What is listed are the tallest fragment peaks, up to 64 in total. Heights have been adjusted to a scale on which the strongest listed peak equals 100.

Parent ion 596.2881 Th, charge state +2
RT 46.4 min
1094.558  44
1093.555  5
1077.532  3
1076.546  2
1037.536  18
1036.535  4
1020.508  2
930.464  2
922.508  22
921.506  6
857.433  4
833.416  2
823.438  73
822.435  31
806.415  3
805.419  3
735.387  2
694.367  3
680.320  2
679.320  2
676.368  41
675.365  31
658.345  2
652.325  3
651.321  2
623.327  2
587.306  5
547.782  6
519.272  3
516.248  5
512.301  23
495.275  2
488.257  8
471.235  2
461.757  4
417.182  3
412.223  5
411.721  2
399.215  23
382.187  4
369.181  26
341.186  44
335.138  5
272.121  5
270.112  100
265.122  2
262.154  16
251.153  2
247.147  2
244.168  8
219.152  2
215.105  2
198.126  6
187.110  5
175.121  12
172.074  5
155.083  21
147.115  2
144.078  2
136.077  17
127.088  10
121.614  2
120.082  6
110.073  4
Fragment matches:
ion	m/z
imm(F)	120.082
imm(Y)	136.077
a2	144.078
y1	147.115
b2	172.074
y2	244.168
b3	335.138
y5	623.327
y6	694.367
y7	857.433
Sequences that fit:
#1 NGYYATFMPK [0.75]
Neutral mass: 1190.562 Da

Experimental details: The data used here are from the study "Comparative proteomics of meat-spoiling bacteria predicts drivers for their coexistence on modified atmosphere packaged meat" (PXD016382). Experimental condition: material: bacterial cells; medium: meat simulation medium; time: exponential growth phase. enzyme=trypsin. Instrument: Q Exactive HF-X (fragmentation by HCD).